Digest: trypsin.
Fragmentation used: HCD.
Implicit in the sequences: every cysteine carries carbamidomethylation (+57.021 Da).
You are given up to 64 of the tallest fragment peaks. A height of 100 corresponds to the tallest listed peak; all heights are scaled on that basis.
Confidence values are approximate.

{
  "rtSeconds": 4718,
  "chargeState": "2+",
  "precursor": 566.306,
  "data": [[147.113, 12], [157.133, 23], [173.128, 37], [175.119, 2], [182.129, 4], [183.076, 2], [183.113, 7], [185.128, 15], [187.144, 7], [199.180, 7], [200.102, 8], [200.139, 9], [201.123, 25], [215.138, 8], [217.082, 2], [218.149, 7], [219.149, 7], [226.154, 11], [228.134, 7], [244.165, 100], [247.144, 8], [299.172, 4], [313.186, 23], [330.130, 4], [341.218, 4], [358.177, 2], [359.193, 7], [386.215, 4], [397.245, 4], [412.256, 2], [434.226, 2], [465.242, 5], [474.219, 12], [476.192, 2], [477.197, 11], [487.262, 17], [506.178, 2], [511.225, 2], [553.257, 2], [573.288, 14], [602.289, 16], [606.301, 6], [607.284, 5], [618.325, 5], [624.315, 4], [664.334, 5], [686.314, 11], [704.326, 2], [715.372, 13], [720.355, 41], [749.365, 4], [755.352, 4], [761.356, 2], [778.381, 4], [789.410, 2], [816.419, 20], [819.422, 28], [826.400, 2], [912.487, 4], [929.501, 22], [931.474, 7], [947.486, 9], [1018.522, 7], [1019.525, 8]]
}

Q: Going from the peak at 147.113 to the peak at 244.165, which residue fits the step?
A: The gap equals 97.052 and corresponds to proline (P), which has a residue mass of 97.053.

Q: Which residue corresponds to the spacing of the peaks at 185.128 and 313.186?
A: The interval measures 128.058 and matches glutamine (Q), residue mass 128.059.

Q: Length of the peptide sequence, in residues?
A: Length: 10 residues.

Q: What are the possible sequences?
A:
  LAQVFVDDPK, 0.99

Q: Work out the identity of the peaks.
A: 147.11 = y1 +K | 244.17 = y2 +P | 359.19 = y3 +D | 474.22 = y4 +D | 573.29 = y5 +V | 720.36 = y6 +F | 819.42 = y7 +V | 947.49 = y8 +Q | 1018.52 = y9 +A | 185.13 = b2 +LA | 313.19 = b3 +Q | 412.26 = b4 +V | 226.15 = y2-H2O | 465.24 = y8-H2O(2+) | 157.13 = a2 | 200.10 = AQ internal | 200.14 = QV-CO internal | 219.15 = VF-CO internal | 228.13 = QV internal | 247.14 = VF internal | 299.17 = AQV internal | 330.13 = VDD internal | 477.20 = FVDD internal | 1019.53 = y9 iso1

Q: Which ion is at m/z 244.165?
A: At m/z 244.165: y2, corresponding to the last 2 residues (PK), charge 1+.

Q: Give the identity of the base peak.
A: That peak, m/z 244.165, is y2: the last 2 residues (PK), charge 1+.